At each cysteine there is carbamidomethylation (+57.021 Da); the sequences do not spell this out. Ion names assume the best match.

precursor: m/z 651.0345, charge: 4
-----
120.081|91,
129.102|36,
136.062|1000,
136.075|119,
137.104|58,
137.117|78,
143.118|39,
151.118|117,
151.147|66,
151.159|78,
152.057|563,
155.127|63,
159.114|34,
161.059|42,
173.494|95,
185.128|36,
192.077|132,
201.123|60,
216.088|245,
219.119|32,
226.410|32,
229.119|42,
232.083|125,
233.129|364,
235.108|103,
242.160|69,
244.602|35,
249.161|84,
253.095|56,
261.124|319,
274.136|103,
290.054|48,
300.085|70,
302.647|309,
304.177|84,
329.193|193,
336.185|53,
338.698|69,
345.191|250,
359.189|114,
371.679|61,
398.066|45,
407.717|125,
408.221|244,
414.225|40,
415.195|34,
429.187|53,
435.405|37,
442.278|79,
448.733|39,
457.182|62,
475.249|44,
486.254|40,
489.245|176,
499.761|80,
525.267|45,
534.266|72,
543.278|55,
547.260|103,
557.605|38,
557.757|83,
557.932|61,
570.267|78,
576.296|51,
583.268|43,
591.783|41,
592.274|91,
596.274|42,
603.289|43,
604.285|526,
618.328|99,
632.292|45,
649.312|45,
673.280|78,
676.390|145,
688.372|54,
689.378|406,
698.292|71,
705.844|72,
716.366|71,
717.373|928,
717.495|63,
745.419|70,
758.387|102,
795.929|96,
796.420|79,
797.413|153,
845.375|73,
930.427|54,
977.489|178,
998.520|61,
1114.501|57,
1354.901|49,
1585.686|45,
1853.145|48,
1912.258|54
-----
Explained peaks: y1 +K(+8) at 155.127; y2 +S at 242.160; y3 +S at 329.193; y4 +L at 442.278; y6 +PH at 676.390; y6(2+) at 338.698; y8 +SS(ph) at 930.427; y10 +PS at 1114.501; y10(2+) at 557.757; b2 +R(+10)H at 304.177; b4 +QD at 547.260; b4(2+) at 274.136; b5 +G at 604.285; b5(2+) at 302.647; b6 +L at 717.373; b6(2+) at 359.189; b7(2+) +P at 407.717; b8 +Y at 977.489; b8(2+) at 489.245; y1-18 at 137.117; y7-98 at 745.419; y11-98(2+) at 592.274; y15-98(2+) at 845.375; b3-18 at 414.225; b7-18 at 796.420; a5 at 576.296; a6 at 689.378; int. DDS(ph) at 398.066; Y immonium at 136.075
Candidate: R(+10)HQDGLPYIDDS(ph)PSSS(ph)PHLSSK(+8) (prob. 0.90) / R(+10)HQDGLPYIDDS(ph)PSS(ph)SPHLSSK(+8) (prob. 0.05)
Same sequence; the site is what is uncertain.
PTMs: a heavy SILAC label on R1, phosphorylation on S12, phosphorylation on S16 and a heavy SILAC label on K22
Elemental formula: C91[13C]12H161N25[15N]6O43P2
Monoisotopic mass: 2600.1064 Da
Precursor mass error: +0.9 ppm
Source protein: Breakpoint cluster region protein (BCR, P11274)
Species: Homo sapiens
Precursor neutral mass: 2600.109 Da

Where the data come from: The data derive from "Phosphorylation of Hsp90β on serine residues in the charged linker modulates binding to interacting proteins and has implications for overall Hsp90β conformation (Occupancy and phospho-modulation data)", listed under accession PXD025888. Sample origin: Homo sapiens. What were the spectra measured on? Orbitrap Fusion.